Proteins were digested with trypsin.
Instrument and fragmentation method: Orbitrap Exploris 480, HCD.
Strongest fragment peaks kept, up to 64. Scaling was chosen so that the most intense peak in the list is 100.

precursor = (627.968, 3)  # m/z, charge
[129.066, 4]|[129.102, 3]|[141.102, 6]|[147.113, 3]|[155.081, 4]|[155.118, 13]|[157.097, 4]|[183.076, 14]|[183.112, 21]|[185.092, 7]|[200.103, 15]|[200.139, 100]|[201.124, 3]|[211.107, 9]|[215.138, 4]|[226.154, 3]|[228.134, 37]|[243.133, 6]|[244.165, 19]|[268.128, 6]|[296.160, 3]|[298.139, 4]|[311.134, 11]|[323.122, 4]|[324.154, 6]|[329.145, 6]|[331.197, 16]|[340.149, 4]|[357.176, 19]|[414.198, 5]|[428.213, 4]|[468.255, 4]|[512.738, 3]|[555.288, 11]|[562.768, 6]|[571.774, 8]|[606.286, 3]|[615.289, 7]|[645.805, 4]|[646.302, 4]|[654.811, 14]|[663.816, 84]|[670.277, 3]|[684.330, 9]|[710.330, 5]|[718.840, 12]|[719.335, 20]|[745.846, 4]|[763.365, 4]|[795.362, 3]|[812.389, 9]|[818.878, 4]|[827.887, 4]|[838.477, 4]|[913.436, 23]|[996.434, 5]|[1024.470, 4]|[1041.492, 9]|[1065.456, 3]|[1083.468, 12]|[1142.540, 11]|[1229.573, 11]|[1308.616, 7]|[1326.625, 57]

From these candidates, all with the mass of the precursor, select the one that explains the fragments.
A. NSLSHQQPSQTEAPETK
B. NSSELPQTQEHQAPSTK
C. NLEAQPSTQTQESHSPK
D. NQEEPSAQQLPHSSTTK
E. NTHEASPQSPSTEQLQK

C.

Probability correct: 0.99
Peak annotations:
y1: 147.113
y2: 244.165
y3: 331.197
y4: 468.255
y5: 555.288
y6: 684.330
y7: 812.389
y8: 913.436
y9: 1041.492
y10: 1142.540
y10++: 571.774
y11: 1229.573
y11++: 615.289
y12: 1326.625
y12++: 663.816
y14++: 763.365
y15++: 827.887
b2: 228.134
b3: 357.176
b4: 428.213
y1-H2O: 129.102
y2-H2O: 226.154
y3-H2O++: 157.097
y7-NH3: 795.362
y9-NH3: 1024.470
y9-NH3++: 512.738
y10-H2O++: 562.768
y11-H2O++: 606.286
y12-H2O: 1308.616
y12-H2O++: 654.811
y13-H2O++: 718.840
y13-NH3++: 719.335
y15-H2O++: 818.878
b2-NH3: 211.107
b3-NH3: 340.149
a2: 200.139
internal PS: 185.092
internal AQ: 200.103
internal LE-CO: 215.138
internal LE: 243.133
internal EAQ-H2O: 311.134
internal EAQ: 329.145
internal QPST: 414.198